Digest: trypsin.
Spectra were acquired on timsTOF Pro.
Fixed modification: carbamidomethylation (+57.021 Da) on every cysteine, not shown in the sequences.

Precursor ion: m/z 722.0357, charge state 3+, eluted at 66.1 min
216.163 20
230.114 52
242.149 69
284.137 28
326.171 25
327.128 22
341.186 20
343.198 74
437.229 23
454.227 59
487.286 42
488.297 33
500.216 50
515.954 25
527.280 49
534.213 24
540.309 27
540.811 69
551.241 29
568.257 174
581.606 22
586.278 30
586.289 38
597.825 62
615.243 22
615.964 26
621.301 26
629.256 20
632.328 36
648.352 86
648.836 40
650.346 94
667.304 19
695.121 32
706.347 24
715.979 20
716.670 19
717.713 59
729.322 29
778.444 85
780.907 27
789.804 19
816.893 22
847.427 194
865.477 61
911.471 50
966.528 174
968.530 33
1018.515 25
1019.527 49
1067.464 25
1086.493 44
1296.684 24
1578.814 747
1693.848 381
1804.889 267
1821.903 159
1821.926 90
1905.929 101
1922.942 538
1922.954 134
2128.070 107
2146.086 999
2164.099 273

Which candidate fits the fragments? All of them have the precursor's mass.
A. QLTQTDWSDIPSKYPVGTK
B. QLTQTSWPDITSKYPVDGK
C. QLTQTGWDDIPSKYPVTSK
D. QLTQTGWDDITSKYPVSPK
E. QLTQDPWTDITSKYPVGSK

Select E (QLTQDPWTDITSKYPVGSK).

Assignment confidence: secure
Assigned peaks: y5 at 487.29, y6 at 650.35, y7 at 778.44, y8 at 865.48, y9 at 966.53, y10++ at 540.31, y11++ at 597.83, y12++ at 648.35, y14 at 1578.81, y15 at 1693.85, y15++ at 847.43, y16 at 1821.90, y17 at 1922.95, y18++ at 1018.52, b2 at 242.15, b3 at 343.20, b5 at 586.28, y14-H2O++ at 780.91, y16-NH3 at 1804.89, y17-NH3 at 1905.93, b3-NH3 at 326.17, b4-NH3 at 454.23, b9-H2O at 1067.46, precursor at 2164.10, internal-TQ at 230.11, internal-PW at 284.14, internal-DPWT at 500.22